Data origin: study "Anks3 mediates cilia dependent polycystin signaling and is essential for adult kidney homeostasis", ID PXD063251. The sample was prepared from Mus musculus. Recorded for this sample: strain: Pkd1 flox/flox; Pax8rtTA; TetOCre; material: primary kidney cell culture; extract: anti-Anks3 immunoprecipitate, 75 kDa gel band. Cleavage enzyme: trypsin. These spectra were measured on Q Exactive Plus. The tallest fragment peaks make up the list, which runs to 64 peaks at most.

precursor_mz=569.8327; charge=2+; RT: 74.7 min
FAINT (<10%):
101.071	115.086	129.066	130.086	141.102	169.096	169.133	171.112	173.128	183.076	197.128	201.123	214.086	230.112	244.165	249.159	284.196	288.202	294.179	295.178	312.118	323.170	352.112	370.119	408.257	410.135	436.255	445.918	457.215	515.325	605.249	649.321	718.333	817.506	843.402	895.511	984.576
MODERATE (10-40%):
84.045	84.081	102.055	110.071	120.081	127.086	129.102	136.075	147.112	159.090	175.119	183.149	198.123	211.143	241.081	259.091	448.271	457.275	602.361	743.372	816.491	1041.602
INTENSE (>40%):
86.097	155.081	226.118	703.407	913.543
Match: PGAPLTSVQIR - 99%
Modifications: none
Chemical formula: C50H87N15O15
Error: +0.2 ppm
Share of listed intensity explained: 67%
Bonds covered: 9 of 10
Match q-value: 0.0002
Source protein: Protein NEDD1 (Nedd1, P33215)
Residues: 580-590
Peak assignments:
84.045  Q-NH3 immonium
86.097  L/I immonium
101.071  Q immonium
127.086  a2
129.066  int GA
141.102  int AP-CO
155.081  b2
169.096  int AP
175.119  y1
183.149  int PL-CO
198.123  a3
211.143  int PL
226.118  b3
288.202  y2
295.178  a4
323.170  b4
408.257  a5
436.255  b5
448.271  y8-H2O++
457.275  y8++
515.325  y4
602.361  y5
703.407  y6
816.491  y7
913.543  y8
984.576  y9
1041.602  y10